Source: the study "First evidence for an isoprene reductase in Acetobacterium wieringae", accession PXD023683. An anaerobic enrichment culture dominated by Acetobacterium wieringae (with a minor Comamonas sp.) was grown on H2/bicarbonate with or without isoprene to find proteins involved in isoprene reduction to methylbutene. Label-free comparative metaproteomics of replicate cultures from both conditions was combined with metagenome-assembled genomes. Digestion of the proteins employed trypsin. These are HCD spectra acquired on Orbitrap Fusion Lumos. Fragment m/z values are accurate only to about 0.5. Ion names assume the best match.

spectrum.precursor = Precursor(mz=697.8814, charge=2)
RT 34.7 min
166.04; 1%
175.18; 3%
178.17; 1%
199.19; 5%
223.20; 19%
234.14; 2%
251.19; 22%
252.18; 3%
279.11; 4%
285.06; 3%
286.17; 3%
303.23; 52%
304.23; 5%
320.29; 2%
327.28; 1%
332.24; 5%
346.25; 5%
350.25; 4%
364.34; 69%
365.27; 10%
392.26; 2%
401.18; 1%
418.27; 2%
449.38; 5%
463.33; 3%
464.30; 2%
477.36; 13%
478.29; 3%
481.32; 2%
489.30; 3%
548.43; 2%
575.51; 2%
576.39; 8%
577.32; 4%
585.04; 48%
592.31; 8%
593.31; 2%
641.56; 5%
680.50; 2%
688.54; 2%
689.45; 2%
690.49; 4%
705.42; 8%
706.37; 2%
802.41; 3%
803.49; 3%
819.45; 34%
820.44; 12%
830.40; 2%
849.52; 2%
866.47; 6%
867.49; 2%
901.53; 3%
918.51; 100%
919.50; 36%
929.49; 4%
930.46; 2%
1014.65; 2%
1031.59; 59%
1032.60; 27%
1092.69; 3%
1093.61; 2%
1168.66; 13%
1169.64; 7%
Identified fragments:
175.18  y1
303.23  y2
418.27  y3
489.30  y4
592.31  y5
705.42  y6
819.45  y7
918.51  y8
1031.59  y9
1168.66  y10
585.04  y10²⁺
641.56  y11²⁺
364.34  b3
477.36  b4
576.39  b5
690.49  b6
803.49  b7
1092.69  b10
286.17  y2-NH3
802.41  y7-NH3
901.53  y8-NH3
346.25  b3-H2O
199.19  a2
449.38  a4
365.27  b3+i
478.29  b4+i
593.31  y5+i
706.37  y6+i
820.44  y7+i
919.50  y8+i
1032.60  y9+i
1093.61  b10+i
1169.64  y10+i
Peptide: ILHIVNLCADQR
Posterior probability: 99%
Next best: -
Calculated mass: 1393.7500 Da